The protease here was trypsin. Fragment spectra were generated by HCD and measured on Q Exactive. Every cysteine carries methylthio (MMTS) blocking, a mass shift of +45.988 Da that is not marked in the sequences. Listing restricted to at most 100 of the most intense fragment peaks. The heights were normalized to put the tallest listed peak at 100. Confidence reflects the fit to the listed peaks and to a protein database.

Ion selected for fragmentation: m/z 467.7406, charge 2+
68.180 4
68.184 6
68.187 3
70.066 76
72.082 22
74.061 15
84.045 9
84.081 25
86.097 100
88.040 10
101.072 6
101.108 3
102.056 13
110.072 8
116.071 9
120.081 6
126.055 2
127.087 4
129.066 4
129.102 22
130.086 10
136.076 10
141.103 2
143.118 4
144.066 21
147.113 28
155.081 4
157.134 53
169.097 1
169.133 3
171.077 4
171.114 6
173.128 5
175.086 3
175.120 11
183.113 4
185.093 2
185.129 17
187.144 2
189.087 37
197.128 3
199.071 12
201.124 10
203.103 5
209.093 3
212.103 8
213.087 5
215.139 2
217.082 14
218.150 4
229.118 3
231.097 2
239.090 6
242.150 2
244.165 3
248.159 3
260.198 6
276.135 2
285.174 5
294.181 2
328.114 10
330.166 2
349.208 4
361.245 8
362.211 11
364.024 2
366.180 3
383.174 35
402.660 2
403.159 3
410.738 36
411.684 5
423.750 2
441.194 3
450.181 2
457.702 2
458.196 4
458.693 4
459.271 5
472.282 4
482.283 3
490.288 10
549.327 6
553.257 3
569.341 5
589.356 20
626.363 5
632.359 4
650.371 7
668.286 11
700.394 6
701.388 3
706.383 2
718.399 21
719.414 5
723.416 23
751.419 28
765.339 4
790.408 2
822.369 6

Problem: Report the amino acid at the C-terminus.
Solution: Lysine (K).

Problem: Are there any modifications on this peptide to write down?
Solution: No.

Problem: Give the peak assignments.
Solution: 72.082 [Imm-V], 74.061 [Imm-T], 84.045 [Imm-E-H2O], 84.081 [Imm-K-NH3], 86.097 [Imm-L/I], 88.040 [a1], 101.108 [Imm-K], 102.056 [Imm-E], 129.102 [y1-H2O], 130.086 [y1-NH3], 147.113 [y1], 189.087 [a2], 199.071 [b2-H2O], 217.082 [b2], 260.198 [y2], 328.114 [b3-H2O], 330.166 [int TEV], 361.245 [y3], 472.282 [y4-H2O], 490.288 [y4], 589.356 [y5], 700.394 [y6-H2O], 718.399 [y6]

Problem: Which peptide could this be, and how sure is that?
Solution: DTEVETLK - 0.99

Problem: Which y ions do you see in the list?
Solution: y1, y2, y3, y4, y5 and y6.

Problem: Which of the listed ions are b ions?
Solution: b2.

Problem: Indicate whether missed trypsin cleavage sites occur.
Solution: No missed cleavages.

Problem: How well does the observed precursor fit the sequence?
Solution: The error is +1.2 ppm, given a calculated m/z of 467.7400.